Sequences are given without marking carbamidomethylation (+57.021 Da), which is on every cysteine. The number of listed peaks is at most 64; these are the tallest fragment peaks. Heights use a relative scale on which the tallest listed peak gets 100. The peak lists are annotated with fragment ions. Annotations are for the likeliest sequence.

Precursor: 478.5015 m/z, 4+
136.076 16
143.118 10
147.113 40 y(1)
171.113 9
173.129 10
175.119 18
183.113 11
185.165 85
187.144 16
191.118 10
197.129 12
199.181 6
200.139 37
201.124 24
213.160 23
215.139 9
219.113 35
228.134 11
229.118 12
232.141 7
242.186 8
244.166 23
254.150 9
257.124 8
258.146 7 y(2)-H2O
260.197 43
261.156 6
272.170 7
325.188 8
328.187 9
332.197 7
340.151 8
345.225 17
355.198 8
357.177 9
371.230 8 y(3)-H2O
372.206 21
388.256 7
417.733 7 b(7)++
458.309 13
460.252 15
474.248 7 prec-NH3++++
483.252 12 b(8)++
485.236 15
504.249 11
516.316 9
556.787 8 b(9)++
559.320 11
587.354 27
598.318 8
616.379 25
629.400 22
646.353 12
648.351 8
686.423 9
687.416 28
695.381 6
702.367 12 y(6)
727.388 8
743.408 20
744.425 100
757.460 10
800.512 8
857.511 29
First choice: HTQIRPTMFPPTDLEK
Match confidence: 90%
Next best: none
PTMs: none
Calculated monoisotopic mass: 1909.9720 Da
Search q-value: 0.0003
From protein: RNA cytosine C(5)-methyltransferase NSUN2 (Nsun2, Q1HFZ0)
Residues: 385-400
Measured neutral mass: 1909.977 Da

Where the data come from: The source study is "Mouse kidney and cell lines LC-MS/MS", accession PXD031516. Sample origin: Mus musculus. The digestion used trypsin. Frag. method: HCD.